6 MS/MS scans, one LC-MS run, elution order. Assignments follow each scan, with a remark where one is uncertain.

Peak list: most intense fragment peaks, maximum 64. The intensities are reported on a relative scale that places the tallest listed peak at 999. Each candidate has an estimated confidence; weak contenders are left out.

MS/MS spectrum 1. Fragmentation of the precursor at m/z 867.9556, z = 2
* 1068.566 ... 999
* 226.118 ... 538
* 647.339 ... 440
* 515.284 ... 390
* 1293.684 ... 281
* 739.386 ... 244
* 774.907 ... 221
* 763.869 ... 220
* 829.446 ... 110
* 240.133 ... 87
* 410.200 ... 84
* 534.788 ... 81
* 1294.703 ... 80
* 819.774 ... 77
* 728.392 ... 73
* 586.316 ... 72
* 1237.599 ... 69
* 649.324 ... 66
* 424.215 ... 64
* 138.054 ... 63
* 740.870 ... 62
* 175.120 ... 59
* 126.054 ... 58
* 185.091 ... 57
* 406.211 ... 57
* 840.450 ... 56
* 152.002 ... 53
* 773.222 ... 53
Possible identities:
- VSAPSPQPAATAAAPAAEK: highly likely, 90%
Matched intensity: 81%
Residues the ladder does not order: V1-S2, P4-S5, P6-Q7, P8-A10, P15-K19
Fragment assignments:
* 1068.566 ... 999 y12
* 226.118 ... 538 int PQ
* 647.339 ... 440 y14(2+)
* 515.284 ... 390 y5
* 1293.684 ... 281 y14
* 739.386 ... 244 y16(2+)
* 774.907 ... 221 y17(2+)
* 763.869 ... 220 ?
* 829.446 ... 110 y9
* 240.133 ... 87 b3-18
* 410.200 ... 84 int PSPQ
* 534.788 ... 81 y12(2+)
* 1294.703 ... 80 ?
* 819.774 ... 77 ?
* 728.392 ... 73 y8
* 586.316 ... 72 y6
* 1237.599 ... 69 ?
* 649.324 ... 66 b7-18
* 424.215 ... 64 b5-18
* 138.054 ... 63 ?
* 740.870 ... 62 ?
* 175.120 ... 59 ?
* 126.054 ... 58 ?
* 185.091 ... 57 int PS
* 406.211 ... 57 ?
* 840.450 ... 56 ?
* 152.002 ... 53 ?
* 773.222 ... 53 ?

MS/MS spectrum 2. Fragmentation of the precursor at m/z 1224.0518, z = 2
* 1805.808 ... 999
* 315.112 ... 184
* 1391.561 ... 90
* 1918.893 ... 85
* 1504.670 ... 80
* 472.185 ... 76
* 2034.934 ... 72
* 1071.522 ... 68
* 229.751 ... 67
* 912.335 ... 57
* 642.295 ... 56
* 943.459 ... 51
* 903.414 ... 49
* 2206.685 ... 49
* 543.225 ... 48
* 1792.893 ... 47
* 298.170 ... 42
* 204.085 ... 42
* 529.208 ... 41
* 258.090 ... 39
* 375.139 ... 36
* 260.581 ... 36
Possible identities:
- GPC(cam)VDLPGFLC(cam)C(cam)GASGNSYFLR: highly likely, 90%
Matched intensity: 75%
Residues the ladder does not order: G1-C3, V4-D5, P7-F9, L10-C12, G13-A14, S15-R22
Fragment assignments:
* 1805.808 ... 999 y16
* 315.112 ... 184 b3
* 1391.561 ... 90 ?
* 1918.893 ... 85 y17
* 1504.670 ... 80 y13
* 472.185 ... 76 int PC(cam)VD
* 2034.934 ... 72 ?
* 1071.522 ... 68 y10
* 229.751 ... 67 ?
* 912.335 ... 57 ?
* 642.295 ... 56 b6
* 943.459 ... 51 y8
* 903.414 ... 49 y16(2+)
* 2206.685 ... 49 ?
* 543.225 ... 48 ?
* 1792.893 ... 47 ?
* 298.170 ... 42 ?
* 204.085 ... 42 ?
* 529.208 ... 41 b5
* 258.090 ... 39 int PC(cam)
* 375.139 ... 36 ?
* 260.581 ... 36 ?

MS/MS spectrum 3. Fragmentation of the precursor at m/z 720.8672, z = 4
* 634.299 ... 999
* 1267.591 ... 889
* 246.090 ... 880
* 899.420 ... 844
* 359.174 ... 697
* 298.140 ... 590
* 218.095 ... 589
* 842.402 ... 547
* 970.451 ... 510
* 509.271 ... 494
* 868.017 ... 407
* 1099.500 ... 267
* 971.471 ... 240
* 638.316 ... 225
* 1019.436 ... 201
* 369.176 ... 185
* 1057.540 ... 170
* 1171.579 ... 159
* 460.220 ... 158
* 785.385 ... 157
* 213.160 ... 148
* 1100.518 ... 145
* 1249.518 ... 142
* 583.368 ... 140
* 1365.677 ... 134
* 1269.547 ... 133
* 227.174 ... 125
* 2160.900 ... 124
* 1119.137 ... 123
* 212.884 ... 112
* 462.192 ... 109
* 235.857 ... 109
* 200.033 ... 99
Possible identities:
- NMITGTSQADVALLVVPAEAGGFEGAFSK: highly likely, 90%
Matched intensity: 78%
Residues the ladder does not order: N1-M2, G5-D10, V11-V16, P17-A18, G25-K29
Fragment assignments:
* 634.299 ... 999 y13(2+)
* 1267.591 ... 889 y13
* 246.090 ... 880 b2
* 899.420 ... 844 y9
* 359.174 ... 697 b3
* 298.140 ... 590 int PAE
* 218.095 ... 589 a2
* 842.402 ... 547 y8
* 970.451 ... 510 y10
* 509.271 ... 494 y5
* 868.017 ... 407 ?
* 1099.500 ... 267 y11
* 971.471 ... 240 ?
* 638.316 ... 225 y6
* 1019.436 ... 201 b10
* 369.176 ... 185 int PAEA
* 1057.540 ... 170 ?
* 1171.579 ... 159 ?
* 460.220 ... 158 b4
* 785.385 ... 157 y7
* 213.160 ... 148 int LV
* 1100.518 ... 145 ?
* 1249.518 ... 142 ?
* 583.368 ... 140 ?
* 1365.677 ... 134 ?
* 1269.547 ... 133 ?
* 227.174 ... 125 int LL
* 2160.900 ... 124 ?
* 1119.137 ... 123 ?
* 212.884 ... 112 ?
* 462.192 ... 109 ?
* 235.857 ... 109 ?
* 200.033 ... 99 ?

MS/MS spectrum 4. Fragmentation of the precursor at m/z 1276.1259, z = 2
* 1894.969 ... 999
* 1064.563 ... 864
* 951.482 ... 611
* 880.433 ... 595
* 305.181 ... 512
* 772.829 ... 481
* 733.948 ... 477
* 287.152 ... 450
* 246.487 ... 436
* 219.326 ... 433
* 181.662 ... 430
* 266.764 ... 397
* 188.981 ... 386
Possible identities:
- AQDDEVGDGTTSVVLLAGEFLESAK: about even, 60%
Fragment assignments:
* 1894.969 ... 999 ?
* 1064.563 ... 864 y10
* 951.482 ... 611 y9
* 880.433 ... 595 y8
* 305.181 ... 512 y3
* 772.829 ... 481 ?
* 733.948 ... 477 ?
* 287.152 ... 450 ?
* 246.487 ... 436 ?
* 219.326 ... 433 ?
* 181.662 ... 430 ?
* 266.764 ... 397 ?
* 188.981 ... 386 ?

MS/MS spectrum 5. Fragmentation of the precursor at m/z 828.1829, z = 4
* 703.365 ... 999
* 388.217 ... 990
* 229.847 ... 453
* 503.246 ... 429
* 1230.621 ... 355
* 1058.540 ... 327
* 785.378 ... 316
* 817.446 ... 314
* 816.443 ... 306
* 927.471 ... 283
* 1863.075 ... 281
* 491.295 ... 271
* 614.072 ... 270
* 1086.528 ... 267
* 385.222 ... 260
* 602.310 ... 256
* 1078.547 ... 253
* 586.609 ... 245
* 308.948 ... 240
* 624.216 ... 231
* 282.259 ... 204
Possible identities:
- IVHDKFGIVEGLMTTVHAMTANQLTVDGPSK: highly likely, 90%
Matched intensity: 64%
Residues the ladder does not order: I1-E10, G11-V16, H17-M19, T20-A21, N22-Q23, G28-K31
Fragment assignments:
* 703.365 ... 999 y7
* 388.217 ... 990 y4
* 229.847 ... 453 ?
* 503.246 ... 429 y5
* 1230.621 ... 355 y12
* 1058.540 ... 327 y10
* 785.378 ... 316 y15(2+)
* 817.446 ... 314 y8 13C
* 816.443 ... 306 y8
* 927.471 ... 283 y9-17
* 1863.075 ... 281 ?
* 491.295 ... 271 ?
* 614.072 ... 270 ?
* 1086.528 ... 267 y21(2+)
* 385.222 ... 260 ?
* 602.310 ... 256 y6
* 1078.547 ... 253 ?
* 586.609 ... 245 ?
* 308.948 ... 240 ?
* 624.216 ... 231 ?
* 282.259 ... 204 ?

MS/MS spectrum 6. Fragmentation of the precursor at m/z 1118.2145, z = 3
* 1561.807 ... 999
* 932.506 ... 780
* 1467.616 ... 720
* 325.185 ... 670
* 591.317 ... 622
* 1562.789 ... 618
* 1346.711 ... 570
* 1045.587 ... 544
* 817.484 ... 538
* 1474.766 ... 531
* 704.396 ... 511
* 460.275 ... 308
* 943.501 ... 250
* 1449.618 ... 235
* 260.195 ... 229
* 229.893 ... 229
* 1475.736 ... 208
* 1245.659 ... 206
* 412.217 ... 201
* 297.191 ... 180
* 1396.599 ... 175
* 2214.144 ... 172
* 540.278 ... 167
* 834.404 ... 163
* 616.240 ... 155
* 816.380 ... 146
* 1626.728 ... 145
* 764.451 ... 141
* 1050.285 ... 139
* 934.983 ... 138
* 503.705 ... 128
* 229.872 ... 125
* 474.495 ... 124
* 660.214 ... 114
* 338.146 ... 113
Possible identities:
- YGLDATNVGDEGGFAPNISGATEALDLLMEAIK: highly likely, 90%
Matched intensity: 77%
Residues the ladder does not order: Y1-V8, G9-F14, P16-I18, G20-A21, E23-A24, E30-A31, I32-K33
Fragment assignments:
* 1561.807 ... 999 y15
* 932.506 ... 780 y8
* 1467.616 ... 720 b15
* 325.185 ... 670 int PNI
* 591.317 ... 622 y5
* 1562.789 ... 618 ?
* 1346.711 ... 570 y12
* 1045.587 ... 544 y9
* 817.484 ... 538 y7
* 1474.766 ... 531 y14
* 704.396 ... 511 y6
* 460.275 ... 308 y4
* 943.501 ... 250 y18(2+)
* 1449.618 ... 235 b15-18
* 260.195 ... 229 y2
* 229.893 ... 229 ?
* 1475.736 ... 208 ?
* 1245.659 ... 206 y11
* 412.217 ... 201 int PNIS
* 297.191 ... 180 ?
* 1396.599 ... 175 b14
* 2214.144 ... 172 ?
* 540.278 ... 167 int PNISGA
* 834.404 ... 163 b8
* 616.240 ... 155 ?
* 816.380 ... 146 b8-18
* 1626.728 ... 145 ?
* 764.451 ... 141 ?
* 1050.285 ... 139 ?
* 934.983 ... 138 y18-17(2+)
* 503.705 ... 128 ?
* 229.872 ... 125 ?
* 474.495 ... 124 ?
* 660.214 ... 114 ?
* 338.146 ... 113 ?

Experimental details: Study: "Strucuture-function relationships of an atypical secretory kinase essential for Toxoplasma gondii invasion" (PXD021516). The origin of the sample is Toxoplasma gondii GT1. RON4 immunoprecipitate run into SDS-PAGE gel, in-gel trypsin digestion, nanoLC (Easy nLC 1000, C18) on Q Exactive Plus Orbitrap. The peptides come from proteins digested with trypsin. The measurements were made on Q Exactive Plus.